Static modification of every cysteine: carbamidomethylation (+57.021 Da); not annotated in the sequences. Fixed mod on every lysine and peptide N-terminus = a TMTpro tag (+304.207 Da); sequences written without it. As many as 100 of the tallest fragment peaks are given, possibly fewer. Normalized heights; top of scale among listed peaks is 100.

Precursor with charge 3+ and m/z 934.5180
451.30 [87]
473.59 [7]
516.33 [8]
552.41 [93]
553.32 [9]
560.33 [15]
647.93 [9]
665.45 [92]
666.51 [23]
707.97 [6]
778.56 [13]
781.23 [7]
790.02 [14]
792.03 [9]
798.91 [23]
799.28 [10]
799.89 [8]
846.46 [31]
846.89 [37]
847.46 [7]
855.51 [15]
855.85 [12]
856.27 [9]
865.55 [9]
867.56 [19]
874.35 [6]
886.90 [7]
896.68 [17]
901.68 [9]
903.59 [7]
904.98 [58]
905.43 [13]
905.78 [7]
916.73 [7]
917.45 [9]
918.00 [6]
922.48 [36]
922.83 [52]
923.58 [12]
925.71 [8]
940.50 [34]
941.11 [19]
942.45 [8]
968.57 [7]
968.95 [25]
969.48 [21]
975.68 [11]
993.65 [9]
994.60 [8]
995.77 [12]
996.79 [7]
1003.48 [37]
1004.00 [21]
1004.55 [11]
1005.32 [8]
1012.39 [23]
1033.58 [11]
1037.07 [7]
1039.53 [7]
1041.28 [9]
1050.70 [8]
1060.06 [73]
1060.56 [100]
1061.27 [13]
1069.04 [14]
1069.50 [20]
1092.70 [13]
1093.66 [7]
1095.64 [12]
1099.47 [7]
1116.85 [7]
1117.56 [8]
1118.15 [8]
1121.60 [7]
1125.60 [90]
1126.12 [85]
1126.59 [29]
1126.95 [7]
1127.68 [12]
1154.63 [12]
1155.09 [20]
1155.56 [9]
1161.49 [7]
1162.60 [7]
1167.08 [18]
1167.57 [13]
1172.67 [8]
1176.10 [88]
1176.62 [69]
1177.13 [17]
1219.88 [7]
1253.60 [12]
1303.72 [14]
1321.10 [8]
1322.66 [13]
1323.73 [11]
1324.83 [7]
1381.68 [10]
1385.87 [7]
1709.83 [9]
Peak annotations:
451.30: y1
552.41: y2
665.45: y3
778.56: y4
865.55: y5
922.83: y6
993.65: y7
1092.70: y8
1033.58: b6
1253.60: b8
1381.68: b9
798.91: b11++
1709.83: b12
855.51: b12++
904.98: b13++
940.50: b14++
968.95: b15++
1012.39: b16++
1069.50: b17++
1125.60: b18++
1176.10: b19++
975.68: y7-H2O
790.02: b11-H2O++
846.46: b12-H2O++
1003.48: b16-H2O++
1060.06: b17-H2O++
1116.85: b18-H2O++
553.32: y2 13C
666.51: y3 13C
1093.66: y8 13C
Putative IDs:
  ELEDLEGYQNTIVAGSLITK 0.99
Modified residues: only the fixed ones
Elemental formula: C112[13C]14H207N25[15N]4O41
Calculated mass: 2800.5355 Da
Explained intensity: 50%
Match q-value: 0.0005
Source protein: Pre-mRNA-processing factor 40 homolog A (PRPF40A, O75400)
Taxon: Homo sapiens
Measured neutral mass: 2800.532 Da

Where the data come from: The sample derives from Homo sapiens. Digestion protease: trypsin. The mass spectrometer used was Orbitrap Fusion Lumos, with CID as the fragmentation method. Expect fragment mass errors of up to 0.5 m/z.